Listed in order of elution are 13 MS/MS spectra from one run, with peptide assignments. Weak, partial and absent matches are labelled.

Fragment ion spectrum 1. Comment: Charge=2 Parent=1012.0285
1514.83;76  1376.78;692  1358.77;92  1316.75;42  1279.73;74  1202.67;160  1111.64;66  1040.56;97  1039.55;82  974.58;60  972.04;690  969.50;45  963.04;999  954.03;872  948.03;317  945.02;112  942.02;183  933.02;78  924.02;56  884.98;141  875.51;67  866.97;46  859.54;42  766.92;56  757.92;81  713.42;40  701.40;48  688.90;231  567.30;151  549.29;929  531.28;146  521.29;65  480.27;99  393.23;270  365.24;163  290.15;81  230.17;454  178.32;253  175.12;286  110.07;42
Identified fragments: 110.07 (imm H); 175.12 (y1); 230.17 (intact tag); 290.15 (y2); 365.24 (a1); 393.23 (b1); 480.27 (b2); 549.29 (b3-H3PO4); 688.90 (y10(2+)); 701.40 (internal K(+229.16)VED); 766.92 (y12-H3PO4(2+)); 859.54 (internal PPAHVK(+229.16)); 875.51 (y5); 963.04 (parent-H3PO4(2+)); 974.58 (y6); 1111.64 (y7); 1279.73 (y9); 1358.77 (y10-H2O); 1376.78 (y10)
Sequence: (+229.16)-YSS(+79.97)PPAHVK(+229.16)VEDR (confidence 99%)
Precursor neutral mass: 2022.042 Da; Order not shown by the fragments: P5-A6, K9-E11

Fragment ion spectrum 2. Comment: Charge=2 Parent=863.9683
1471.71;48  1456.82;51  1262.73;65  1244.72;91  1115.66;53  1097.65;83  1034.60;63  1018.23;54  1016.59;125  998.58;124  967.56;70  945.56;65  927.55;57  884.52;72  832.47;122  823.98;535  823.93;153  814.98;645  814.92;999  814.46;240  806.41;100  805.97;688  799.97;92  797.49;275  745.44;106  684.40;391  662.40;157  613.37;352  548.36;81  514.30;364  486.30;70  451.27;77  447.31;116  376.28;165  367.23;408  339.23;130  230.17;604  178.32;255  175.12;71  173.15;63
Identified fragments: 230.17 (intact tag); 339.23 (a1); 367.23 (b1); 376.28 (y1); 447.31 (y2); 486.30 (a2); 514.30 (b2); 548.36 (y3); 613.37 (b3); 662.40 (y4); 684.40 (b4); 745.44 (y5-H3PO4); 797.49 (b5); 814.98 (parent-H3PO4(2+)); 832.47 (y6-H3PO4); 884.52 (b6); 945.56 (y7-H3PO4); 967.56 (b7-H3PO4); 1016.59 (y8-H3PO4); 1115.66 (y9-H3PO4); 1262.73 (y10-H3PO4)
Sequence: (+229.16)-HFVALST(+79.97)NTAK(+229.16) (confidence 98%)
Precursor neutral mass: 1725.922 Da; Order not shown by the fragments: none

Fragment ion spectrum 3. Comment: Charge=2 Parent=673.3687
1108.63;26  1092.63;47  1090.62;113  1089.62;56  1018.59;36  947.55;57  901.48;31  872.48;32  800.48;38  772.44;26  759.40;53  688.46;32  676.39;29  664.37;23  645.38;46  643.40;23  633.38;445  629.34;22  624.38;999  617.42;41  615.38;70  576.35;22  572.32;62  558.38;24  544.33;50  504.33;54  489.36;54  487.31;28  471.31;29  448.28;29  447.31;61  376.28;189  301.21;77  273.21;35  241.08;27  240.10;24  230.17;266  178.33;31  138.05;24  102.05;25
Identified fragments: 230.17 (intact tag); 273.21 (a1); 301.21 (b1); 376.28 (y1); 448.28 (b2); 489.36 (y2); 558.38 (y3-H3PO4); 624.38 (parent-H3PO4(2+)); 664.37 (parent-H2O(2+)); 759.40 (b6-H3PO4); 800.48 (y6-H3PO4); 872.48 (b7-H3PO4); 947.55 (y7-H3PO4)
Sequence: (+229.16)-AFGGQS(+79.97)LK(+229.16) (confidence 85%)
Precursor neutral mass: 1344.723 Da; Order not shown by the fragments: G3-S6

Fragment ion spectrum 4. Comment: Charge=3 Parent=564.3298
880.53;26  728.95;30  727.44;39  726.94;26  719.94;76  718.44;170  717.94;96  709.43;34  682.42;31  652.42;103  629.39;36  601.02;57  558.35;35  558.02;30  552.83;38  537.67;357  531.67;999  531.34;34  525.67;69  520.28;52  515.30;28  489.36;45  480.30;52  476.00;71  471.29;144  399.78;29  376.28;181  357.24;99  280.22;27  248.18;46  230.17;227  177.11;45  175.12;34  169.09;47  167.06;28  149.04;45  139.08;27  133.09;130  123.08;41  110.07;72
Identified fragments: 230.17 (intact tag); 357.24 (b3-H3PO4(2+)); 376.28 (y1); 471.29 (b5-H3PO4(2+)); 489.36 (y2); 520.28 (b5(2+)); 531.67 (parent-H3PO4(3+)); 552.83 (b6-H3PO4(2+)); 652.42 (y3); 880.53 (y5)
Sequence: (+229.16)-K(+229.16)GS(+79.97)LDYLK(+229.16) (confidence 70%)
Precursor neutral mass: 1689.968 Da

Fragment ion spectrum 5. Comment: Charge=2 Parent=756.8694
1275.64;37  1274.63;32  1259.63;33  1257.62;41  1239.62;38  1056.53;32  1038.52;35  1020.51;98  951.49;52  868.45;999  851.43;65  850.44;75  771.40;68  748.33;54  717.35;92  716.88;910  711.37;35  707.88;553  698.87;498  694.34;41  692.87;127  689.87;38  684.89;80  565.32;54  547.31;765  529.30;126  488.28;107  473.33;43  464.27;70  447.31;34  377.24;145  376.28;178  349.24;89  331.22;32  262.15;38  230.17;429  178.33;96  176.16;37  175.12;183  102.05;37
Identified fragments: 102.05 (imm E); 175.12 (y1); 230.17 (intact tag); 349.24 (a1); 377.24 (b1); 464.27 (b2); 488.28 (y4); 547.31 (b3-H3PO4); 707.88 (parent-H3PO4(2+)); 771.40 (y7); 850.44 (y8-H2O); 851.43 (y8-NH3); 868.45 (y8); 951.49 (y9-H3PO4); 1038.52 (y10-H3PO4)
Sequence: (+229.16)-FST(+79.97)PPGEALER (confidence 99%)
Precursor neutral mass: 1511.724 Da; Order not shown by the fragments: P5-E7, A8-E10

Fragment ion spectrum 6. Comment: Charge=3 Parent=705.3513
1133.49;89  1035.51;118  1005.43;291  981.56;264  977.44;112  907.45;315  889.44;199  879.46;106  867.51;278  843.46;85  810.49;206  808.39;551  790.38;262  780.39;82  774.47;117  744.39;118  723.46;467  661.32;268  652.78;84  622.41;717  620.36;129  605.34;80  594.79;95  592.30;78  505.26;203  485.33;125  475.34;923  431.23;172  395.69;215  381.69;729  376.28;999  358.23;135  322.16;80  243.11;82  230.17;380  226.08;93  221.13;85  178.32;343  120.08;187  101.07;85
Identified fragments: 101.07 (imm Q); 120.08 (imm F); 230.17 (intact tag); 243.11 (internal QN); 358.23 (b1); 376.28 (y1); 475.34 (y2); 505.26 (b2); 592.30 (b3); 622.41 (y3); 661.32 (b4-H3PO4); 723.46 (y4); 808.39 (b5-H3PO4); 810.49 (y5); 867.51 (y6); 907.45 (b6-H3PO4); 977.44 (a6); 981.56 (y7); 1005.43 (b6); 1035.51 (b7-H3PO4); 1133.49 (b7)
Sequence: (+229.16)-QM(+15.99)SS(+79.97)FVQNGSTFVK(+229.16) (confidence 95%)
Precursor neutral mass: 2113.032 Da; Order not shown by the fragments: S4-V6

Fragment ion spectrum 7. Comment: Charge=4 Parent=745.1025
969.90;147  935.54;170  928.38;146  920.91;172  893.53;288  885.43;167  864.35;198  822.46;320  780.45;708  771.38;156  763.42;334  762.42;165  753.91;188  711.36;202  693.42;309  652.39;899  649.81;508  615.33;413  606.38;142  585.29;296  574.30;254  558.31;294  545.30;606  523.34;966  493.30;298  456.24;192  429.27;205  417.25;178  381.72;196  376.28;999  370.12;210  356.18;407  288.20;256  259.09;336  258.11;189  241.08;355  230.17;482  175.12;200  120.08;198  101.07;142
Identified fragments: -
Sequence: no reliable match
Precursor neutral mass: 2976.381 Da

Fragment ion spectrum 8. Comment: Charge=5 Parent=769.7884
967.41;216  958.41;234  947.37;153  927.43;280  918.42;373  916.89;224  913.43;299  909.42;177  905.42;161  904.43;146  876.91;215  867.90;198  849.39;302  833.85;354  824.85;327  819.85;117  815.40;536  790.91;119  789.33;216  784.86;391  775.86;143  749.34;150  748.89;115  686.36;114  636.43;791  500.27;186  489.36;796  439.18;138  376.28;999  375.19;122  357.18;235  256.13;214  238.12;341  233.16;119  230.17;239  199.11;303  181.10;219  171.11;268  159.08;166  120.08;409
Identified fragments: -
Sequence: unassigned
Precursor neutral mass: 3843.906 Da

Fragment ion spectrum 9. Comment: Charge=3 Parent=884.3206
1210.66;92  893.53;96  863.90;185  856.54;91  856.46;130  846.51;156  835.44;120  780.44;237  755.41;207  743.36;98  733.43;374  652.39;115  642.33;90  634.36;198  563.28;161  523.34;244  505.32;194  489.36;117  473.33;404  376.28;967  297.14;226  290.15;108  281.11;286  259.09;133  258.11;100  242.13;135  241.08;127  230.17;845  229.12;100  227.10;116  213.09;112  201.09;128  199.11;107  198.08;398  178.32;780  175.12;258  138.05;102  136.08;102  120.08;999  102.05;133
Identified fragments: -
Sequence: unassigned
Precursor neutral mass: 2649.940 Da

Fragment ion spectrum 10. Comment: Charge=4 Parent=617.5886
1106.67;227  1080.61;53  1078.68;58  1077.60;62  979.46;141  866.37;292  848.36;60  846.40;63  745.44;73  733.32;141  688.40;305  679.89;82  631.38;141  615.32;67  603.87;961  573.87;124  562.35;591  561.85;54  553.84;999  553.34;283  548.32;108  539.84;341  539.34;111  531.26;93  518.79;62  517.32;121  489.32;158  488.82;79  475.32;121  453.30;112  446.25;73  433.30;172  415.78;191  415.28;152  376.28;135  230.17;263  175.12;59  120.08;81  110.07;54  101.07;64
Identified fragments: -
Sequence: not identified
Precursor neutral mass: 2466.325 Da

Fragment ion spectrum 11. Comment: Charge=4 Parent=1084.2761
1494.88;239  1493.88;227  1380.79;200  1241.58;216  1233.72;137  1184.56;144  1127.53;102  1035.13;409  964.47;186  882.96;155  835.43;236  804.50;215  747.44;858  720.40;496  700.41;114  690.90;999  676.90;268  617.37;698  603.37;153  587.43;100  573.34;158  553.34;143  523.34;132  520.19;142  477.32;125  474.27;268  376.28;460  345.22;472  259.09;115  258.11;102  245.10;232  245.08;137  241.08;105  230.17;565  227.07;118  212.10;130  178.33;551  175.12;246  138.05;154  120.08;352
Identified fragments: -
Sequence: none found
Precursor neutral mass: 4333.075 Da
A peptide near this m/z would explain some peaks: (+229.16)-K(+229.16)IEFEQFLPM(+15.99)MQAISNNK(+229.16)DQGGYEDFVEGLR (4+), giving 175.12 (y1); 345.22 (y3); 474.27 (y4); 573.34 (y5); 720.40 (y6); 835.43 (y7); 964.47 (y8); 1127.53 (y9); 1184.56 (y10); 1233.72 (b6); 1241.58 (y11); 1380.79 (b7); 1493.88 (b8)

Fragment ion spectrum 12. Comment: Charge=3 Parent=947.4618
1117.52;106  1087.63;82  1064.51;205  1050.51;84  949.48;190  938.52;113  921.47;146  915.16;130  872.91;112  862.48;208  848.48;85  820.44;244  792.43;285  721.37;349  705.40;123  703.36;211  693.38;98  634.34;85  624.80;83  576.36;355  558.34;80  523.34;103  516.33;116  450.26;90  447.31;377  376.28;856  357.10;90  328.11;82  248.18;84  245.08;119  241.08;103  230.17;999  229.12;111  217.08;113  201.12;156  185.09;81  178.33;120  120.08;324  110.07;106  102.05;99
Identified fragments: -
Sequence: no confident match
Precursor neutral mass: 2839.364 Da

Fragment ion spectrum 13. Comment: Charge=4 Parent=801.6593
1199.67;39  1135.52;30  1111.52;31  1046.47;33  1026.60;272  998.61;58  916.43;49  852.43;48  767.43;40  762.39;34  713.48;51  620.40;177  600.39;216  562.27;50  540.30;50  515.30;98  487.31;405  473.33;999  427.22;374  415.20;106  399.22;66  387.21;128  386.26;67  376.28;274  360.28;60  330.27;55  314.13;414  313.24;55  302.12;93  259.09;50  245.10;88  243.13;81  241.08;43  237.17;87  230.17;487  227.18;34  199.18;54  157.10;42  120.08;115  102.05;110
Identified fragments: -
Sequence: no confident match
Precursor neutral mass: 3202.608 Da

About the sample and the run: The sample was obtained from Mus musculus. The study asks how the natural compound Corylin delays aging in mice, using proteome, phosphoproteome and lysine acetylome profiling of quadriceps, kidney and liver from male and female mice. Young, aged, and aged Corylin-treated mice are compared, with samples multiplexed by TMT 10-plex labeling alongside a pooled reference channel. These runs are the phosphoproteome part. Recorded for this sample: strain: C57BL/6J; material: quadriceps muscle; extract: TiO2 phosphopeptide enrichment (acetyl-lysine flow-through); sex: male; mixed groups: young, aged, aged + Corylin, pooled reference. The sample was digested using trypsin. Spectrometer: Orbitrap Fusion Lumos.